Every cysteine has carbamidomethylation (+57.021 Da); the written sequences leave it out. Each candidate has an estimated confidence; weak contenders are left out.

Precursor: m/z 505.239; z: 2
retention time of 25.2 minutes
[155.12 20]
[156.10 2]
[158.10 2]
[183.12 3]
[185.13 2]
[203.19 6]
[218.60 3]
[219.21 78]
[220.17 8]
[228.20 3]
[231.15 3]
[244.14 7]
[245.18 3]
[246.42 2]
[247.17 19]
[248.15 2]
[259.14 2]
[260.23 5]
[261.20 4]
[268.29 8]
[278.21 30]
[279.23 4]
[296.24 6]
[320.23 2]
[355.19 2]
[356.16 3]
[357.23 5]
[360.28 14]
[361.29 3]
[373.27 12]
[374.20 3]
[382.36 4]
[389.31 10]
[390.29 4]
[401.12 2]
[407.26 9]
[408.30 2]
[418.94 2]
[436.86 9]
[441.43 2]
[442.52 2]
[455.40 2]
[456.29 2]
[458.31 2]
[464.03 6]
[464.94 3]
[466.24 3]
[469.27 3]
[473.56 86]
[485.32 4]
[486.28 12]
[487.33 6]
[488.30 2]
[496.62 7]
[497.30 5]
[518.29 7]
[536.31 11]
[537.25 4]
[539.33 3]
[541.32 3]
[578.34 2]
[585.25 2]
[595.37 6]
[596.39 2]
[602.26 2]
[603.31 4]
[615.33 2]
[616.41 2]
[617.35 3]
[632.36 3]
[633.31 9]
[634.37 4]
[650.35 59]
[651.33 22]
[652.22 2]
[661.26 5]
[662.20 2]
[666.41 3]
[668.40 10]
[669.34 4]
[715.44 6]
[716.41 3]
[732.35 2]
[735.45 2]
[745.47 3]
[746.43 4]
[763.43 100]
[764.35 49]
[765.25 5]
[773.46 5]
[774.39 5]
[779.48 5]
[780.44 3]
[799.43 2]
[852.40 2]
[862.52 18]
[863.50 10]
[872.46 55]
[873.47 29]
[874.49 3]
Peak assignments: 219.21 a2; 247.17 b2; 278.21 y2; 360.28 b3; 361.29 b3 13C; 373.27 y6-H2O²⁺; 389.31 y3-H2O; 407.26 y3; 408.30 y3 13C; 518.29 y4-H2O; 536.31 y4; 537.25 y4 13C; 603.31 b5; 632.36 y5-H2O; 633.31 y5-NH3; 634.37 y5-NH3 13C; 650.35 y5; 651.33 y5 13C; 715.44 b6-NH3; 716.41 b6-NH3 13C; 732.35 b6; 745.47 y6-H2O; 746.43 y6-NH3; 763.43 y6; 764.35 y6 13C; 862.52 y7
Candidate: M(ox)VINEEMK
Probability: 99%
Mods: oxidation on M1
Chemical formula: C41H72N10O15S2
Calculated mass: 1008.4620 Da
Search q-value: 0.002
Measured neutral mass: 1008.463 Da
Residues whose order the peaks leave open: M7-K8

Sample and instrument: For digestion, trypsin was used. Acquired on Orbitrap Fusion Lumos with HCD. Fragment m/z values are accurate only to about 0.5.